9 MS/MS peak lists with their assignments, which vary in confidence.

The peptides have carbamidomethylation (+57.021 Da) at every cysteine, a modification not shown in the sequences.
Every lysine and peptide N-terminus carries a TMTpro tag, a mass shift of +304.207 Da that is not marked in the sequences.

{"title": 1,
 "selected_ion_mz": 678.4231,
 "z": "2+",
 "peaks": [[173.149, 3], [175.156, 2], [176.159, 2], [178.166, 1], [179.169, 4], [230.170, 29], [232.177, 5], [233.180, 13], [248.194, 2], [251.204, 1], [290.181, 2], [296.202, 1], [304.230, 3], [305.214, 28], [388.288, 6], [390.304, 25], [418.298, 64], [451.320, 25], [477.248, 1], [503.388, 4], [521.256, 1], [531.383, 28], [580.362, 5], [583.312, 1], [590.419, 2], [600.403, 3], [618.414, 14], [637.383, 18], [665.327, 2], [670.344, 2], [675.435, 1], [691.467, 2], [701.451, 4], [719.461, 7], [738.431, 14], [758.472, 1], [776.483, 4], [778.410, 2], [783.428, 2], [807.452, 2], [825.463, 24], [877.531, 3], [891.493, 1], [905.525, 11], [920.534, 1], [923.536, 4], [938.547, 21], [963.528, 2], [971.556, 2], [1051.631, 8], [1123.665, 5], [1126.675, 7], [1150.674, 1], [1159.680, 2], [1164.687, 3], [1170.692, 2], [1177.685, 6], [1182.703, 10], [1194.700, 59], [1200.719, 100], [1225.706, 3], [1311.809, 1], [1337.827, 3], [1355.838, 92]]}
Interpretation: LLSTGEK (confidence 95%)
Theoretical neutral mass: 1354.8317 Da | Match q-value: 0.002
Annotation: 305.21 is intact tag | 390.30 is a1 | 418.30 is b1 | 451.32 is y1 | 503.39 is a2 | 531.38 is b2 | 580.36 is y2 | 590.42 is a3 | 600.40 is b3-H2O | 618.41 is b3 | 637.38 is y3 | 691.47 is a4 | 701.45 is b4-H2O | 719.46 is b4 | 738.43 is y4 | 758.47 is b5-H2O | 776.48 is b5 | 807.45 is y5-H2O | 825.46 is y5 | 877.53 is a6 | 905.53 is b6 | 920.53 is y6-H2O | 938.55 is y6 | 1355.84 is precursor

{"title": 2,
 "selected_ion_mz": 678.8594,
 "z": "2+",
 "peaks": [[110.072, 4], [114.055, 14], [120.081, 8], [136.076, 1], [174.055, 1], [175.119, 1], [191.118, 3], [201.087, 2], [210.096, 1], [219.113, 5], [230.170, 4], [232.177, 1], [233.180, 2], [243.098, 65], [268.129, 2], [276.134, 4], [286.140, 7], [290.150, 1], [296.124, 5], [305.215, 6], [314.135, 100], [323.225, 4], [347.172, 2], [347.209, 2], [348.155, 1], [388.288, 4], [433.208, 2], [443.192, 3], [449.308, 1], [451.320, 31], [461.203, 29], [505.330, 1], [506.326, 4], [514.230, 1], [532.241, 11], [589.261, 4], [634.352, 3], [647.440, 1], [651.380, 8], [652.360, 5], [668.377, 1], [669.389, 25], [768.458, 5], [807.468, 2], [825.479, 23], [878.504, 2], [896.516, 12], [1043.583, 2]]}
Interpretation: no reliable match

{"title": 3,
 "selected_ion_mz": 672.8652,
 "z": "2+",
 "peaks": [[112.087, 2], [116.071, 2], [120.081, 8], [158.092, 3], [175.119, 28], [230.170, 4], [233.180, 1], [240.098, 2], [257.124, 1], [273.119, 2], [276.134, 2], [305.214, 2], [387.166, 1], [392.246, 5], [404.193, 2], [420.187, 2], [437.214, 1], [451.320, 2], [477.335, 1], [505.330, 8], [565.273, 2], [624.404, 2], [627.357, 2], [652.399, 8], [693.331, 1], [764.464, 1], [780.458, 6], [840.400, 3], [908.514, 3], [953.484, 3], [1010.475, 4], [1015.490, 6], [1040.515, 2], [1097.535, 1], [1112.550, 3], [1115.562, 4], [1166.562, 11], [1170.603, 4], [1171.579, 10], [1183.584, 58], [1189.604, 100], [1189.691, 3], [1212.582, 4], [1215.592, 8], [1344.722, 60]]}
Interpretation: SLFQQFDR (confidence 95%)
Theoretical neutral mass: 1343.7158 Da | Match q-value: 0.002
Annotation: 112.09 is imm R-NH3 | 120.08 is imm F | 158.09 is y1-NH3 | 175.12 is y1 | 273.12 is y2-NH3 | 305.21 is intact tag | 392.25 is b1 | 404.19 is FQQ internal | 420.19 is y3-NH3 | 437.21 is y3 | 477.34 is a2 | 505.33 is b2 | 565.27 is y4 | 624.40 is a3 | 652.40 is b3 | 693.33 is y5 | 780.46 is b4 | 840.40 is y6 | 908.51 is b5 | 953.48 is y7 | 1170.60 is b7 | 1344.72 is precursor

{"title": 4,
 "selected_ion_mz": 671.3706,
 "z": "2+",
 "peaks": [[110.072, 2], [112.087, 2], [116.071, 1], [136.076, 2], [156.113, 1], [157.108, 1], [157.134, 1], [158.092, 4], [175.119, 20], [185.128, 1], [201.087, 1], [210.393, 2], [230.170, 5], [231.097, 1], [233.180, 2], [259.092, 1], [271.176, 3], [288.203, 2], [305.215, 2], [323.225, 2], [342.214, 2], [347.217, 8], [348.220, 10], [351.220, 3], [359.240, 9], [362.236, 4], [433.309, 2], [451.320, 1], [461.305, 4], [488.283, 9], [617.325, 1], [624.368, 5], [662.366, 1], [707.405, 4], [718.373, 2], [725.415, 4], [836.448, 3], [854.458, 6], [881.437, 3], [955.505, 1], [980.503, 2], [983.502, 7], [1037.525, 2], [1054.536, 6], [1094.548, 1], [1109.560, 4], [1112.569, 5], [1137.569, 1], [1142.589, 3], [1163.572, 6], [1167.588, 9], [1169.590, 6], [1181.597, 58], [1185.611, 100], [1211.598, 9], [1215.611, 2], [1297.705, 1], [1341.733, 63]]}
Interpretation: GVYTEEALR (confidence 99%)
Theoretical neutral mass: 1340.7261 Da | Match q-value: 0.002
Annotation: 112.09 is imm R-NH3 | 136.08 is imm Y | 157.11 is y1-H2O | 158.09 is y1-NH3 | 175.12 is y1 | 271.18 is y2-NH3 | 288.20 is y2 | 305.22 is intact tag | 342.21 is y3-NH3 | 359.24 is y3 | 362.24 is b1 | 433.31 is a2 | 461.31 is b2 | 488.28 is y4 | 617.33 is y5 | 624.37 is b3 | 662.37 is precursor-H2O^2 | 707.41 is b4-H2O | 718.37 is y6 | 725.42 is b4 | 836.45 is b5-H2O | 854.46 is b5 | 881.44 is y7 | 955.51 is a6 | 980.50 is y8 | 983.50 is b6 | 1054.54 is b7 | 1341.73 is precursor

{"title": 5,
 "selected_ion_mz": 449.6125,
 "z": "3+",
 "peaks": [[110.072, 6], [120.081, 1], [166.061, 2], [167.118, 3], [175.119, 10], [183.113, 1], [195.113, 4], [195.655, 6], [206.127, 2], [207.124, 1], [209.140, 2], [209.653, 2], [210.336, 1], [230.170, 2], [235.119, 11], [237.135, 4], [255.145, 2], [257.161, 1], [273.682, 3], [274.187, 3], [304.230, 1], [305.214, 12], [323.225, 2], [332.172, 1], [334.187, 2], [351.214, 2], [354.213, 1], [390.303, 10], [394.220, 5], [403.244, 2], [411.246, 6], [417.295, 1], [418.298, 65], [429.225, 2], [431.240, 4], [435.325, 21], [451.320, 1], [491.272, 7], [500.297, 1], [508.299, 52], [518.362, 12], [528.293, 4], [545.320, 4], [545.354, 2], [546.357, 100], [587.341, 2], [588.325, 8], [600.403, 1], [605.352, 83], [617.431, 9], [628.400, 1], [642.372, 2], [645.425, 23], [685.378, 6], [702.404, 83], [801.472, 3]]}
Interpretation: LQVPPPHVR (confidence 99%)
Theoretical neutral mass: 1345.8155 Da | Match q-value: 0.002
Annotation: 110.07 is imm H | 167.12 is PP-CO internal | 175.12 is y1 | 195.11 is PP internal | 206.13 is y3^2 | 207.12 is PH-CO internal | 209.14 is HV-CO internal | 235.12 is PH internal | 237.14 is HV internal | 257.16 is y2-NH3 | 274.19 is y2 | 305.21 is intact tag | 332.17 is PPH internal | 334.19 is PHV internal | 390.30 is a1 | 394.22 is y3-NH3 | 411.25 is y3 | 418.30 is b1 | 429.23 is PPPH internal | 431.24 is PPHV internal | 491.27 is y4-NH3 | 508.30 is y4 | 518.36 is a2 | 528.29 is PPPHV internal | 546.36 is b2 | 588.33 is y5-NH3 | 605.35 is y5 | 617.43 is a3 | 628.40 is b3-NH3 | 645.43 is b3 | 685.38 is y6-NH3 | 702.40 is y6 | 801.47 is y7

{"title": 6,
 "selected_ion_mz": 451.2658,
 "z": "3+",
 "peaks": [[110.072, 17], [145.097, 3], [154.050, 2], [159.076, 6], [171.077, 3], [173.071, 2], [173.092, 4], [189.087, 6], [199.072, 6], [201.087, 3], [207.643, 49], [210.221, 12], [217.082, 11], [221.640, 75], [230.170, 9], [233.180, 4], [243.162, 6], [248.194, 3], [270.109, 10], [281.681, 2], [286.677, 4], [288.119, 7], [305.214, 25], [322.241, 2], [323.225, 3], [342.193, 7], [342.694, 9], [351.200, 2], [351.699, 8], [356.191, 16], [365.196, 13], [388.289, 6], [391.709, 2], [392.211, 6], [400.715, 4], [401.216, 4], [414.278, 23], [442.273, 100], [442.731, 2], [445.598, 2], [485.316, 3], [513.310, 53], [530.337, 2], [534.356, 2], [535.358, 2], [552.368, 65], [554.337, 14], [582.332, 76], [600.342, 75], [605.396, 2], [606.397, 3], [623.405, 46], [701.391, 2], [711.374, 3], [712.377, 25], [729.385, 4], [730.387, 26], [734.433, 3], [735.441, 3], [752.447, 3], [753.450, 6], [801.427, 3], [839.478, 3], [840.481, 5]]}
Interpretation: HASEATK (confidence 80%)
Annotation: 110.07 is imm H | 145.10 is AT-CO internal | 159.08 is AS internal | 173.09 is AT internal | 189.09 is SE-CO internal | 199.07 is SE-H2O internal | 201.09 is EA internal | 217.08 is SE internal | 221.64 is b1^2 | 270.11 is ASE-H2O internal | 288.12 is ASE internal | 305.21 is intact tag | 356.19 is b4-H2O^2 | 365.20 is b4^2 | 391.71 is b5-H2O^2 | 400.72 is b5^2 | 401.22 is b5^2 iso1 | 414.28 is a1 | 442.27 is b1 | 485.32 is a2 | 513.31 is b2 | 534.36 is y2-H2O | 552.37 is y2 | 582.33 is b3-H2O | 600.34 is b3 | 605.40 is y3-H2O | 623.41 is y3 | 701.39 is a4 | 711.37 is b4-H2O | 729.39 is b4 | 734.43 is y4-H2O | 752.45 is y4 | 839.48 is y5

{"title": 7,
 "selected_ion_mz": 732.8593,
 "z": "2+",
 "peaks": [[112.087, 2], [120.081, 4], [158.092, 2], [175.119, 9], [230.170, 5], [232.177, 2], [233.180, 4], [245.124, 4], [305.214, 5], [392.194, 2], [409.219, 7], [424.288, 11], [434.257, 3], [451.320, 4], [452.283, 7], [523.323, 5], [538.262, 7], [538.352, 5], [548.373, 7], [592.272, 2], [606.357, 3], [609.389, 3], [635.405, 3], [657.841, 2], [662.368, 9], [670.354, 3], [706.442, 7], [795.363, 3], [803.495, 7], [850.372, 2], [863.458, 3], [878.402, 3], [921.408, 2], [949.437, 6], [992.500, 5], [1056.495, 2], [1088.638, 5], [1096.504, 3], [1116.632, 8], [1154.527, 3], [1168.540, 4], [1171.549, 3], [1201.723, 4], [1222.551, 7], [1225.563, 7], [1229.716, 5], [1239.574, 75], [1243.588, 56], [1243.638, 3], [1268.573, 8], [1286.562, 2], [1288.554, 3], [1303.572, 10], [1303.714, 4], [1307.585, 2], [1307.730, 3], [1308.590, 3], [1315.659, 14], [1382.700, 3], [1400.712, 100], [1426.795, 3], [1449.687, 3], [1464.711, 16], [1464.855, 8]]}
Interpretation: FAM(ox)QEEFSR (confidence 90%)
Theoretical neutral mass: 1463.7040 Da | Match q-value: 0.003
Annotation: 112.09 is imm R-NH3 | 120.08 is imm F | 158.09 is y1-NH3 | 175.12 is y1 | 245.12 is y2-NH3 | 305.21 is intact tag | 392.19 is y3-NH3 | 409.22 is y3 | 424.29 is a1 | 452.28 is b1 | 523.32 is b2 | 538.26 is y4 | 606.36 is b3-CH4SO | 670.35 is b3 | 795.36 is y6 | 863.46 is b5-CH4SO | 878.40 is y7-CH4SO | 949.44 is y8-CH4SO | 992.50 is b6-CH4SO | 1056.50 is b6 | 1464.71 is precursor

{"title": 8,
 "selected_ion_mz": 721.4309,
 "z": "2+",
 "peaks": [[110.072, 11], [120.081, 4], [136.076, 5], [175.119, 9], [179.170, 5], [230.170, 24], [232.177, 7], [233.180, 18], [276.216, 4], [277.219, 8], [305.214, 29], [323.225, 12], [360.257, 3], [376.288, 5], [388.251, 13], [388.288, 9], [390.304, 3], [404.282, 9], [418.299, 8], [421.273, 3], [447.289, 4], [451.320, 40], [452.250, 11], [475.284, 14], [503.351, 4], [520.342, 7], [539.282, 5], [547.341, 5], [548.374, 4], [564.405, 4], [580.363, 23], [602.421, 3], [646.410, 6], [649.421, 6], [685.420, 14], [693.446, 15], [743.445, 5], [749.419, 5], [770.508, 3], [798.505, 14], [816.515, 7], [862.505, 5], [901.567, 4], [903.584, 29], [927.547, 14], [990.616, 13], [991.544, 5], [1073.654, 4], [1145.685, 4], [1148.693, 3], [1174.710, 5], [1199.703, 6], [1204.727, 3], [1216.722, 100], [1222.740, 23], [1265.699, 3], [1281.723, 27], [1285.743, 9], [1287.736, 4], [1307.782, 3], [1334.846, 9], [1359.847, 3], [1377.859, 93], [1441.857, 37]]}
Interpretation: M(ox)SPLIEK (confidence 85%)
Theoretical neutral mass: 1440.8507 Da | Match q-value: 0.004
Annotation: 305.21 is intact tag | 451.32 is y1 | 452.25 is b1 | 475.28 is b2-CH4SO | 539.28 is b2 | 580.36 is y2 | 685.42 is b4-CH4SO | 693.45 is y3 | 749.42 is b4 | 798.51 is b5-CH4SO | 862.51 is b5 | 903.58 is y5 | 927.55 is b6-CH4SO | 990.62 is y6 | 991.54 is b6 | 1441.86 is precursor

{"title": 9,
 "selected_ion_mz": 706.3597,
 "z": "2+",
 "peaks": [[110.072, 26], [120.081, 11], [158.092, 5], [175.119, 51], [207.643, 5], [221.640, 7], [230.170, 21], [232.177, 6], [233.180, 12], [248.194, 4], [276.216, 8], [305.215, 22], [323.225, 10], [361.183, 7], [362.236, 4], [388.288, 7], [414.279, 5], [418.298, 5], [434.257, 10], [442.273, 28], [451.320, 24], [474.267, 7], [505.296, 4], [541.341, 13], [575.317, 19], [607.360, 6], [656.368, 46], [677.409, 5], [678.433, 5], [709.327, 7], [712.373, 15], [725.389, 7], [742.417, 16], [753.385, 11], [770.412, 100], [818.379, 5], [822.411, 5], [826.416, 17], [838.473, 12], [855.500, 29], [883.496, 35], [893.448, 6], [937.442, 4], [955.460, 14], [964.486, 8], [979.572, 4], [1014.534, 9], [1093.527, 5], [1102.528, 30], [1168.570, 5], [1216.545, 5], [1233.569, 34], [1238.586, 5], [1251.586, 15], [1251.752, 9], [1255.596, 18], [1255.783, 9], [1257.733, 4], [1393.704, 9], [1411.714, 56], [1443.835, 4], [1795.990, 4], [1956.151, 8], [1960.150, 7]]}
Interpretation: no peptide assigned

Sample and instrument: The origin of the sample is Python bivittatus. The digesting enzyme was trypsin. Run on Q Exactive HF-X. Fragment m/z values are singly charged equivalents where a charge could be assigned, and as recorded otherwise.